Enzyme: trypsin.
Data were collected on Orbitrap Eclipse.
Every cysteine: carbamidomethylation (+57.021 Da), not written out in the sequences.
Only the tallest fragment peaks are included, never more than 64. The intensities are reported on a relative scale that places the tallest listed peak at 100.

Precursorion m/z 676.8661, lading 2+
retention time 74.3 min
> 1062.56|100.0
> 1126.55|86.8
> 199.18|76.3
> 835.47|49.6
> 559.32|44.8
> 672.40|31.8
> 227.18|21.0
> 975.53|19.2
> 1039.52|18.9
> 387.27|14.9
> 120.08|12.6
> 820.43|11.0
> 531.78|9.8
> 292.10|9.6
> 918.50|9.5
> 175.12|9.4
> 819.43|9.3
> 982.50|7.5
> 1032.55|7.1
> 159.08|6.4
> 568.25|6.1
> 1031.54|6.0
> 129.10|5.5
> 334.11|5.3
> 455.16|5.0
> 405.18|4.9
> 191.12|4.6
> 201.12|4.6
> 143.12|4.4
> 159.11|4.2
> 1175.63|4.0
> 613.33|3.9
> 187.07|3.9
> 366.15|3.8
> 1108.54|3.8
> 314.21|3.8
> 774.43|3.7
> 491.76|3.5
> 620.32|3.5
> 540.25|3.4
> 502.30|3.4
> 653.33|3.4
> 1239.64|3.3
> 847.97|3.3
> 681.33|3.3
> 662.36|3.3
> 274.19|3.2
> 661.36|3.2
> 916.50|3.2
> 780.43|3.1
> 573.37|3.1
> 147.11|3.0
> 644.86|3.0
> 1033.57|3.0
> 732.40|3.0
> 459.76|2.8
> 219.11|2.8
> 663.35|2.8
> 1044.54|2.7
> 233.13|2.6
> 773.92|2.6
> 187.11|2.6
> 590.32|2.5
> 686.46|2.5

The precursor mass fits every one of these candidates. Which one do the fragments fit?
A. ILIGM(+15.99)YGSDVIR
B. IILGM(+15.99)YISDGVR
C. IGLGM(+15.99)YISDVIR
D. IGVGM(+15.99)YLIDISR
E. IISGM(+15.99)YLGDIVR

Option E. Per candidate, the matched b and y ions number 7 for A, 6 for B, 5 for C, 3 for D and 16 for E.

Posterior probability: 98%
Fragment matches: y10-CH4SO+ = 1062.56, y10+ = 1126.55, a2+ = 199.18, y7+ = 835.47, y5+ = 559.32, y6+ = 672.40, b2+ = 227.18, y9-CH4SO+ = 975.53, y9+ = 1039.52, y3+ = 387.27, int(SGM(+15.99)) = 292.10, y8-CH4SO+ = 918.50, y1+ = 175.12, y8+ = 982.50, int(SGM(+15.99)Y) = 455.16, int(ISGM(+15.99)) = 405.18, int(IS) = 201.12, b3+ = 314.21, y8++ = 491.76, y11++ = 620.32, y4+ = 502.30, a6+ = 653.33, y11+ = 1239.64, b6+ = 681.33, y2+ = 274.19, prec-CH4SO++ = 644.86, y8-CH4SO++ = 459.76